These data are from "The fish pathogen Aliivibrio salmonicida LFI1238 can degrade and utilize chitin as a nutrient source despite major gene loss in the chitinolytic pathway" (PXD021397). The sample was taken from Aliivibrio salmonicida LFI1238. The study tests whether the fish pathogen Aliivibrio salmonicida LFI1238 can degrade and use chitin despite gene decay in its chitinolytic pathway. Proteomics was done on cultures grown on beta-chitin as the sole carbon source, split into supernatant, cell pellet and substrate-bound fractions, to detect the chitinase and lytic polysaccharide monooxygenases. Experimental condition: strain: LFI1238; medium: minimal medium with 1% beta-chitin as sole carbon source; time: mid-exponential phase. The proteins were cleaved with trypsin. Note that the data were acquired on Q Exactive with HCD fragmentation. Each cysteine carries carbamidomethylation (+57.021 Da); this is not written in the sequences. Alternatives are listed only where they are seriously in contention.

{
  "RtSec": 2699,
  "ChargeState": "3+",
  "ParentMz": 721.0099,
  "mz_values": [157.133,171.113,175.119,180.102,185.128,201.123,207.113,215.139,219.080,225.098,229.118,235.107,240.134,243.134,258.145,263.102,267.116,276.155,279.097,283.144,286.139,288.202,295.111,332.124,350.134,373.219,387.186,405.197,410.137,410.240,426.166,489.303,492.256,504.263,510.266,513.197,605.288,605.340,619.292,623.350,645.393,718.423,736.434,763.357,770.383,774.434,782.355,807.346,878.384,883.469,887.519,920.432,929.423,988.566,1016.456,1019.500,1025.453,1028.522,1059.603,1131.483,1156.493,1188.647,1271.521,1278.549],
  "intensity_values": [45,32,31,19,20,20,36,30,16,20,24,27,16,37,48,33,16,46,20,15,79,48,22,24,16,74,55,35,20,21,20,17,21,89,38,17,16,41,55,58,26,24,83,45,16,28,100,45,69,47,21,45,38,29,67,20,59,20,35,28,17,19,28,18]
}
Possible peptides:
  ALSHTLLM[Oxidation]FDSFYDVEEK | very strong, 99%
Modified residues: oxidation on M8
Molecular formula: C98H145N21O32S
Theoretical neutral mass: 2160.0085 Da
Mass error: -0.3 ppm
Explained intensity: 58%
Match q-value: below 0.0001
Species: Aliivibrio salmonicida
Precursor neutral mass: 2160.008 Da
Residues whose order the peaks leave open: A1-L2, S3-T5, E17-K18
Peak assignments: 157.13 -> a2+, 185.13 -> b2+, 201.12 -> int(LS), 207.11 -> int(SF-CO), 215.14 -> int(TL), 225.10 -> int(SH), 229.12 -> int(VE), 235.11 -> int(SF), 258.15 -> y2-H2O+, 263.10 -> int(FD), 267.12 -> int(M[Oxidation]F-CO), 276.16 -> y2+, 279.10 -> int(YD), 295.11 -> int(M[Oxidation]F), 332.12 -> int(FDS-H2O), 350.13 -> int(FDS), 387.19 -> y3-H2O+, 405.20 -> y3+, 410.14 -> int(M[Oxidation]FD), 426.17 -> int(FYD), 492.26 -> b5-H2O+, 504.26 -> y4+, 510.27 -> b5+, 513.20 -> int(DSFY), 605.34 -> b6-H2O+, 619.29 -> y5+, 623.35 -> b6+, 718.42 -> b7-H2O+, 736.43 -> b7+, 782.36 -> y6+, 883.47 -> b8+, 929.42 -> y7+, 1016.46 -> y8+, 1131.48 -> y9+, 1278.55 -> y10+